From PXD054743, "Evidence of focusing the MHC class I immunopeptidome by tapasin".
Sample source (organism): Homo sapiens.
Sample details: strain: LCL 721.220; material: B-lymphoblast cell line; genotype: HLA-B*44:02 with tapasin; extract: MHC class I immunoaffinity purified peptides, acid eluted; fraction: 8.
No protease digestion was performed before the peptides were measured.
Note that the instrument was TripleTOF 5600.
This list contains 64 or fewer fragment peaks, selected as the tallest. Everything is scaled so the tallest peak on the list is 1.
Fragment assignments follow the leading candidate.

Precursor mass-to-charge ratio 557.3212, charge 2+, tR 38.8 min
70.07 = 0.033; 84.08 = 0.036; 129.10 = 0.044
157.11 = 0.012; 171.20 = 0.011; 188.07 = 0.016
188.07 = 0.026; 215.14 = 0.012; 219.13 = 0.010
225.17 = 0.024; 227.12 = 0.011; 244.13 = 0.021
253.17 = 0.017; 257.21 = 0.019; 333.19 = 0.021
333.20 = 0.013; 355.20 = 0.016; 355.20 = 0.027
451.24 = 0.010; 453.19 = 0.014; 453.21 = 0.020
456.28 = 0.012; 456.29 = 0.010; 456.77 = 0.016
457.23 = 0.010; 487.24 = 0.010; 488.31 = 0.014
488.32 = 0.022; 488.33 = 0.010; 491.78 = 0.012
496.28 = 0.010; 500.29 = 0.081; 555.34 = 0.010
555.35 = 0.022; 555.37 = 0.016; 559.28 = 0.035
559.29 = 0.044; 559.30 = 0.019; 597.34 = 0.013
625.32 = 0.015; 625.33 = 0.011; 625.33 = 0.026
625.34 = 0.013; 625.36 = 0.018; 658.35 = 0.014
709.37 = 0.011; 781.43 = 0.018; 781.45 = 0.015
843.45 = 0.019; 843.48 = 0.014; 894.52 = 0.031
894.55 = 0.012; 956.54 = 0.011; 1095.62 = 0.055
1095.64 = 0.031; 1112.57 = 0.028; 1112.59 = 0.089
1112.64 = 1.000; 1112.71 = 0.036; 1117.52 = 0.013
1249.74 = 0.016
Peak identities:
* 333.19 = y2
* 456.28 = b4
* 555.35 = b5
* 559.29 = y4
* 658.35 = y5
* 781.45 = b7
Plausible peptides: {"KDLVVPEKW": 0.90}
Modified residues: none; Elemental formula: C53H84N12O14; Calculated mass: 1112.6230 Da; Matched intensity: 6%; Protein: Mitotic spindle assembly checkpoint protein MAD2A (MAD2L1, Q13257); Protein's organism: Homo sapiens; Precursor neutral mass: 1112.628 Da; Order not shown by the fragments: K1-V4, P6-E7, K8-W9